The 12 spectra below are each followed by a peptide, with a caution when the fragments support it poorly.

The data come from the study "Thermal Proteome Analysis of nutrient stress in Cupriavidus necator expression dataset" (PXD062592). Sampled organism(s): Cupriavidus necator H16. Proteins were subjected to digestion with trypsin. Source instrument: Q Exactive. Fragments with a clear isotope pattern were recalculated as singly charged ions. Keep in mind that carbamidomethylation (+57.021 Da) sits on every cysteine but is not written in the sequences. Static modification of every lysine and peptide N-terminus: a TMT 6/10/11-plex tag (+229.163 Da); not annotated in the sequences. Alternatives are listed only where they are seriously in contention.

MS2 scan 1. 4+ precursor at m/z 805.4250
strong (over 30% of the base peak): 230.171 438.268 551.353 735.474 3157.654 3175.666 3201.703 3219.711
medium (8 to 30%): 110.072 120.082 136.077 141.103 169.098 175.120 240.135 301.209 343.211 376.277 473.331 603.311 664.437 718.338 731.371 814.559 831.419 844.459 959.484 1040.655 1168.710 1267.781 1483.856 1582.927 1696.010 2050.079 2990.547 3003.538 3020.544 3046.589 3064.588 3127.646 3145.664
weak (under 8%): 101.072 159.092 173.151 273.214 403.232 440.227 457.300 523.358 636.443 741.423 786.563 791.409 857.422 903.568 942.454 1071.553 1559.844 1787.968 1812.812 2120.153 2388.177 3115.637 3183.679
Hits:
#1 AHLLAPAALDVSHYLVDEDQLDAEVER - good
Calculated mass: 3217.6458 Da
Explained intensity: 34%
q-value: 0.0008
Protein match: Phosphoenolpyruvate-protein phosphotransferase (phbI, P23536)
Protein positions: 19-45
Ion assignments:
Imm-Q: 101.07
Imm-H: 110.07
Imm-Y: 136.08
y1: 175.12
cleaved tag: 230.17
internal APA: 240.14
a1: 273.21
b1: 301.21
y3: 403.23
b2: 438.27
a3: 523.36
b3: 551.35
y5: 603.31
a4: 636.44
b4: 664.44
y6: 718.34
b5: 735.47
y7: 831.42
b7: 903.57
y8-NH3: 942.45
y8: 959.48

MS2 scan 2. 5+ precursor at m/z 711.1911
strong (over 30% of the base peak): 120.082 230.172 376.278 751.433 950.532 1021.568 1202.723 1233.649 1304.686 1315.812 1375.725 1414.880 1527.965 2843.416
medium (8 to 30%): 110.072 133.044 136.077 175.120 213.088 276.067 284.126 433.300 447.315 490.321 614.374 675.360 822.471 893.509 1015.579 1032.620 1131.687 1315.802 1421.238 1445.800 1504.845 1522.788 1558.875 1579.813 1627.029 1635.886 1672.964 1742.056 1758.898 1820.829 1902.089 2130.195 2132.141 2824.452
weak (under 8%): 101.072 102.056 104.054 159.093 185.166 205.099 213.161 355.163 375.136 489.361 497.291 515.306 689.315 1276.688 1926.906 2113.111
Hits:
#1 DLGVHAAGAPDAAFGACDVLVLAVKPQQFR - firm
Calculated mass: 3550.9124 Da
Explained intensity: 72%
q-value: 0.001
Protein match: Pyrroline-5-carboxylate reductase (proC, Q0K740)
Protein positions: 49-78
Ion assignments:
Imm-Q: 101.07
Imm-H: 110.07
Imm-F: 120.08
Imm-C(cam): 133.04
y1: 175.12
internal VL-CO: 185.17
internal FG: 205.10
internal PD: 213.09
internal VL: 213.16
cleaved tag: 230.17
internal CD: 276.07
internal APD: 284.13
internal APDA: 355.16
internal CDV: 375.14
b3-H2O: 497.29
b3: 515.31
b4: 614.37
y5: 675.36
b5: 751.43
b6: 822.47
b7: 893.51
b8: 950.53
y16 2+: 1015.58
b9: 1021.57
y6: 1032.62
y7: 1131.69
y8: 1202.72
b11: 1233.65
a12: 1276.69
b12: 1304.69
y9: 1315.80
b13: 1375.73
y10: 1414.88
b14: 1522.79
y11: 1527.97
b15: 1579.81
y12: 1627.03
y13: 1742.06
y14: 1902.09

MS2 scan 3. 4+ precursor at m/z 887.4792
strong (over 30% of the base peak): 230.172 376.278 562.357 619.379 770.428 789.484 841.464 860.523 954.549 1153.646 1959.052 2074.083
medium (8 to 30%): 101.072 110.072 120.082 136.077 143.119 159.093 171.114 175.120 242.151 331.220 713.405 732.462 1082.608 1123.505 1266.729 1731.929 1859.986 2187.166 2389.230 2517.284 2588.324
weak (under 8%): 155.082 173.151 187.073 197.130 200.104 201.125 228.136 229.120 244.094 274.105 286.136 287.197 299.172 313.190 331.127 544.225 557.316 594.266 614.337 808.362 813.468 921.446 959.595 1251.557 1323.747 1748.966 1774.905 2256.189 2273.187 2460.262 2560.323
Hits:
#1 TPEGVGALQALGAEAHQVDLSDAGAVAGLGWK - firm
Calculated mass: 3545.8884 Da
Explained intensity: 91%
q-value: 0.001
Protein match: Dehydrogenase with different specificities (Related to short-chain alcohol dehydrogenases) (H16_A0171, Q0KF98)
Protein positions: 34-65
Ion assignments:
Imm-Q: 101.07
Imm-H: 110.07
internal LG-CO: 143.12
Imm-W: 159.09
internal LG: 171.11
internal EG: 187.07
internal QA: 200.10
internal LS: 201.13
internal QV: 228.14
internal DL: 229.12
cleaved tag: 230.17
internal LQ: 242.15
internal DAG: 244.09
internal SDA: 274.11
internal AGAV: 299.17
internal ALQ: 313.19
internal SDAG: 331.13
b1: 331.22
y1: 376.28
b3: 557.32
y2: 562.36
b4: 614.34
y3: 619.38
b5: 713.41
y4: 732.46
b6: 770.43
y5: 789.48
a7: 813.47
b7: 841.46
y6: 860.52
b8: 954.55
y7: 959.60
b9: 1082.61
b10: 1153.65
b11: 1266.73
b12: 1323.75
b16: 1731.93
b17: 1859.99
b18: 1959.05
b19: 2074.08
b20: 2187.17
b21-H2O: 2256.19
b22: 2389.23
b23: 2460.26
b24: 2517.28
a25: 2560.32
b25: 2588.32

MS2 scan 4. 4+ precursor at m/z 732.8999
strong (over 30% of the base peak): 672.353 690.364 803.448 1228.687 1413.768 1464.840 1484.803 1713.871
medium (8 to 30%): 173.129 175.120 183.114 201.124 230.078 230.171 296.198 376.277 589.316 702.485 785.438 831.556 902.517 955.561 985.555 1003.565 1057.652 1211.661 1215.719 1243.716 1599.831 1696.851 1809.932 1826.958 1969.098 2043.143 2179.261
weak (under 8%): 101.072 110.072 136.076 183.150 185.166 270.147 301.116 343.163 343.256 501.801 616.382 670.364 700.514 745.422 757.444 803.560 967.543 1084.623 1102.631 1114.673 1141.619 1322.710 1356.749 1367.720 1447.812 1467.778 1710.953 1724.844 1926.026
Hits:
#1 GTGSGTLVTVLNDAGQPENGEIGKR - firm
Calculated mass: 2927.5718 Da
Explained intensity: 69%
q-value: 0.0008
Protein match: Outer membrane protein assembly factor BamC (bamC, Q0KCC5)
Protein positions: 374-398
Ion assignments:
Imm-Q: 101.07
internal VT-CO: 173.13
y1: 175.12
internal VT-H2O: 183.11
internal VT: 201.12
internal ND: 230.08
cleaved tag: 230.17
internal NDA: 301.12
internal LND: 343.16
y7 2+: 501.80
b5: 589.32
y10-NH3 2+: 670.36
b6-H2O: 672.35
b6: 690.36
y4: 702.49
b7-H2O: 785.44
b7: 803.45
b8: 902.52
b9-H2O: 985.56
b9: 1003.57
b10-H2O: 1084.62
b10: 1102.63
y9-NH3: 1211.66
b11: 1215.72
y9: 1228.69
y10: 1356.75
y11: 1413.77
y12-NH3: 1467.78
y12: 1484.80
y13: 1599.83
y14-NH3: 1696.85
y14: 1713.87
y15-NH3: 1809.93
y15: 1826.96
y16: 1926.03

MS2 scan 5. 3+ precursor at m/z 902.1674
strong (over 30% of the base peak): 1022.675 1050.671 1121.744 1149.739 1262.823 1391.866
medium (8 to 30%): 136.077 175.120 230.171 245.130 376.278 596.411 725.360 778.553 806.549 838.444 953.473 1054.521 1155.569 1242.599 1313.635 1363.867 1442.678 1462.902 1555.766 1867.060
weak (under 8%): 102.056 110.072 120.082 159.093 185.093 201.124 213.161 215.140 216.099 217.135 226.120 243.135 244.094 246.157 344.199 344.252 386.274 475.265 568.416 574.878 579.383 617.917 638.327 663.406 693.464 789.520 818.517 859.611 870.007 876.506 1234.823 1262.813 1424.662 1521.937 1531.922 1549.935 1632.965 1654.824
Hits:
#1 RPIPLPFVIEASTTDISYTQAR - firm
Calculated mass: 2703.4799 Da
Explained intensity: 92%
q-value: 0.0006
Protein match: AMP nucleosidase (amn, Q0K548)
Protein positions: 128-149
Ion assignments:
Imm-E: 102.06
Imm-F: 120.08
Imm-Y: 136.08
y1: 175.12
internal IS: 201.12
internal VI: 213.16
internal IE-CO: 215.14
internal PF-CO: 217.14
cleaved tag: 230.17
internal IE: 243.14
internal PF: 245.13
y2: 246.16
internal PFV: 344.20
b1: 386.27
y4: 475.27
a3: 568.42
b3-NH3: 579.38
b3: 596.41
y5: 638.33
b4: 693.46
y6: 725.36
a5: 778.55
b5-NH3: 789.52
b5: 806.55
y7: 838.44
y8: 953.47
a7: 1022.68
b7: 1050.67
y9: 1054.52
a8: 1121.74
b8: 1149.74
y10: 1155.57
a9: 1234.82
y11: 1242.60
b9: 1262.82
y12: 1313.64
a10: 1363.87
b10: 1391.87
y13-H2O: 1424.66
y13: 1442.68
b11: 1462.90
a12: 1521.94
b12-H2O: 1531.92
b12: 1549.94
y14: 1555.77
b13-H2O: 1632.97
y15: 1654.82
b15: 1867.06

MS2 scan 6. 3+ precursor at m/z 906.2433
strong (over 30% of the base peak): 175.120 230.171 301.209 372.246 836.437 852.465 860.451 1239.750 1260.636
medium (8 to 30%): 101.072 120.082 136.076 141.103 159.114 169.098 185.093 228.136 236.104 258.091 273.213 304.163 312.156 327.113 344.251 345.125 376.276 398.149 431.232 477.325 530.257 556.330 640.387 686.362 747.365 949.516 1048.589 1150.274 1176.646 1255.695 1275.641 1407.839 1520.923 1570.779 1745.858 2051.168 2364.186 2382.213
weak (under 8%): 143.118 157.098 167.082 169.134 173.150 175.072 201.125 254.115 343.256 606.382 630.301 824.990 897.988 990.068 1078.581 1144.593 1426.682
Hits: unknown

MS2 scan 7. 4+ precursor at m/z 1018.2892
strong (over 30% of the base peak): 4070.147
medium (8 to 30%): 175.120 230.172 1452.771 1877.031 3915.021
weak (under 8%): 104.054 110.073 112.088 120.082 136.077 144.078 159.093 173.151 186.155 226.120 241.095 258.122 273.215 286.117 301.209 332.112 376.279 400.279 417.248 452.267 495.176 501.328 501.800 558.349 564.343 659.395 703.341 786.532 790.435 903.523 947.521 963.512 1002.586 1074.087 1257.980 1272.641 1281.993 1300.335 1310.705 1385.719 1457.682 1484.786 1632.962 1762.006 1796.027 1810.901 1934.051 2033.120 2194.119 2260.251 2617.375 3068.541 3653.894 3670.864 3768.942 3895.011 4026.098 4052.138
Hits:
#1 AVTGTMLVAAMKEDGVNIWGDGSTFKGNDIER - firm
Calculated mass: 4069.1221 Da
Explained intensity: 69%
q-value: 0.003
Protein match: Argininosuccinate synthase (argG, Q0JY61)
Protein positions: 108-139
Ion assignments:
Imm-M: 104.05
Imm-R-NH3: 112.09
Imm-F: 120.08
Imm-W: 159.09
y1: 175.12
cleaved tag: 230.17
a1: 273.22
b1: 301.21
b2: 400.28
y3: 417.25
b3: 501.33
b4: 558.35
b5: 659.40
y6: 703.34
b6: 790.44
b7: 903.52
b8: 1002.59
b17 2+: 1074.09
y11: 1452.77
b12: 1632.96
b13: 1762.01
y14: 1810.90
b14: 1877.03
b15: 1934.05
b16: 2033.12
y18: 2194.12
b18: 2260.25
y24: 3068.54
b29: 3653.89
y30: 3670.86
precursor: 4070.15

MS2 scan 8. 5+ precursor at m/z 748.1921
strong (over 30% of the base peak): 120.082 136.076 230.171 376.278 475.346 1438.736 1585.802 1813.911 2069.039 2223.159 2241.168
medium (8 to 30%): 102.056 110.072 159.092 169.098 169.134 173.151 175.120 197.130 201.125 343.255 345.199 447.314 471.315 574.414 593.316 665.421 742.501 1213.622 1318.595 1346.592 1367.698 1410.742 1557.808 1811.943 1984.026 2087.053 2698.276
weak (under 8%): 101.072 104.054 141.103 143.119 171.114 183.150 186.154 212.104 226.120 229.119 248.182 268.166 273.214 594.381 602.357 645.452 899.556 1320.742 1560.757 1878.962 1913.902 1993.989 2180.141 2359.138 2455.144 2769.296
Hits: not identified

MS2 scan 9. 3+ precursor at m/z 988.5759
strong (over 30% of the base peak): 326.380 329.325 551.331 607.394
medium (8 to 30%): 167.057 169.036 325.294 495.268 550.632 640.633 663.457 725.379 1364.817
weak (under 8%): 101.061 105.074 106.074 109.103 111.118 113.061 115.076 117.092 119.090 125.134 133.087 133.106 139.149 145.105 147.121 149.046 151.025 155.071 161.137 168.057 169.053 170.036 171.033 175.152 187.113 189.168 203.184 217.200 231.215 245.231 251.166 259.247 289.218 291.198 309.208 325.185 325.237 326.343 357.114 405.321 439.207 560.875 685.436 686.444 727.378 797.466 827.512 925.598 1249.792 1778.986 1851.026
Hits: unknown

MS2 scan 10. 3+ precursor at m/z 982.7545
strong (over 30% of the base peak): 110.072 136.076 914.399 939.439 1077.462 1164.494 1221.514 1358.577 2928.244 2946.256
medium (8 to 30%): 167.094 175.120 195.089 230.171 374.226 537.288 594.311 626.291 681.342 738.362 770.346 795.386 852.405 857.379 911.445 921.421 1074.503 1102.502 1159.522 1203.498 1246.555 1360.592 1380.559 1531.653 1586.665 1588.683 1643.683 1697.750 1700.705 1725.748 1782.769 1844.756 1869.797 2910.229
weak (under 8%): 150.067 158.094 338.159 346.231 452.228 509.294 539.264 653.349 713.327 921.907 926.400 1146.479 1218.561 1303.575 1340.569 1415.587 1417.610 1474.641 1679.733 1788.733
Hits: no confident match

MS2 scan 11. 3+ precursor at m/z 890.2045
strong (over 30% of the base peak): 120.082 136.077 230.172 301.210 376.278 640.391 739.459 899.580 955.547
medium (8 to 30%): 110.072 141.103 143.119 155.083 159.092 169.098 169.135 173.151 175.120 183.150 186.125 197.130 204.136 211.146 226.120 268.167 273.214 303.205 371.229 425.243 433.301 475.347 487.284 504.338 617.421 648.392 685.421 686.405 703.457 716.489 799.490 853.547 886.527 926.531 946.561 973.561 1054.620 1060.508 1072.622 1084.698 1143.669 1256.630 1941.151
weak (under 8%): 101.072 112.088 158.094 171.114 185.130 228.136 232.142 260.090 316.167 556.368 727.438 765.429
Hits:
#1 IPGIEKTTISVQATPGLGAK - tentative
Ion assignments:
Imm-Q: 101.07
cleaved tag: 230.17
y1: 376.28
y3: 504.34
y4: 617.42
y13-H2O 2+: 727.44
b5: 739.46
y9-NH3: 1054.62

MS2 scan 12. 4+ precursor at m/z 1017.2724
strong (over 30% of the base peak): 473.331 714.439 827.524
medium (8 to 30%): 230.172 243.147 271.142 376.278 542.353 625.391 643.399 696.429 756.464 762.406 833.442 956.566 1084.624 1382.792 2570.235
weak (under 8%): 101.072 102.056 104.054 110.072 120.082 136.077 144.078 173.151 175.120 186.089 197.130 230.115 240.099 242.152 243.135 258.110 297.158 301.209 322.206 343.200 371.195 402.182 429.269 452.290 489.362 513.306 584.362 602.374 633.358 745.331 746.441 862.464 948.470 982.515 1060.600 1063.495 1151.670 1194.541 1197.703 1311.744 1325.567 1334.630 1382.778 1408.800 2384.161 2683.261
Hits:
#1 AGALTAIEQLNANGGAGGNKFEVVMMDDACEPK - firm
Calculated mass: 4065.0578 Da
Explained intensity: 78%
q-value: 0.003
Protein match: ABC-type transporter, periplasmic component: HAAT family (livK1, Q0K8G3)
Protein positions: 48-80
Ion assignments:
Imm-Q: 101.07
Imm-E: 102.06
Imm-M: 104.05
Imm-F: 120.08
internal NA: 186.09
internal EQ-CO: 230.12
cleaved tag: 230.17
internal EQ-H2O: 240.10
internal QL: 242.15
internal IE: 243.14
internal EQ: 258.11
b1: 301.21
internal GALT: 343.20
internal IEQ: 371.20
y1: 376.28
b3: 429.27
y2: 473.33
b4: 542.35
y3-H2O: 584.36
y3: 602.37
b5-H2O: 625.39
b5: 643.40
b6-H2O: 696.43
b6: 714.44
y4: 762.41
b7: 827.52
y5: 833.44
y6: 948.47
b8: 956.57
y7: 1063.50
b9: 1084.62
y8: 1194.54
b10: 1197.70
b11: 1311.74
y9: 1325.57
b12: 1382.78
y20: 2570.24